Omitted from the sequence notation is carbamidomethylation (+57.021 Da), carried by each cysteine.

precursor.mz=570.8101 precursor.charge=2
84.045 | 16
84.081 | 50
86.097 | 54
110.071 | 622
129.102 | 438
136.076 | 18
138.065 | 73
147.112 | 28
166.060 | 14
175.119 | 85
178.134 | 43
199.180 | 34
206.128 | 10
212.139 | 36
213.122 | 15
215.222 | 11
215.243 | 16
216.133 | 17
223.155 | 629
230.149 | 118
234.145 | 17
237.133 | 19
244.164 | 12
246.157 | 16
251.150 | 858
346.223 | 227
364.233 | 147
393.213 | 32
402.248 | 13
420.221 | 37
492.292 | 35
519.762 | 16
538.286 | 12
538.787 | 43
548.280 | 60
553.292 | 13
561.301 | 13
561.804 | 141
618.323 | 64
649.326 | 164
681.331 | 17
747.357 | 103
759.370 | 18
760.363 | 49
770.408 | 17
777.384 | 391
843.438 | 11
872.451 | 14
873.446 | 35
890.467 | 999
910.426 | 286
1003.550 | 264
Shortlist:
1. HLIQTQSSAR (confidence 0.99)
Chemical formula: C47H81N17O16
Calculated monoisotopic mass: 1139.6047 Da
Error: +0.8 ppm
Bonds covered: 8 of 9
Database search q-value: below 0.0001
Fragment assignments: y8 (890.47) | b2 (251.15) | a2 (223.16) | H immonium (110.07) | y7 (777.38) | y9 (1003.55) | b3-H2O (346.22) | y6 (649.33) | b3 (364.23) | p-H2O 2+ (561.80) | y1 (175.12) | y5 (548.28) | L/I immonium (86.10) | y7-NH3 (760.36) | y4 (420.22) | y8-NH3 (873.45) | b4 (492.29) | y7-H2O (759.37) | Q-NH3 immonium (84.05) | y2 (246.16) | y8-H2O (872.45)

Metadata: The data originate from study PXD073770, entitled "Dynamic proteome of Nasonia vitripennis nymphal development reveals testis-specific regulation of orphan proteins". Source organism: Nasonia vitripennis. Proteins were cut into peptides with trypsin. Measured on Q Exactive HF.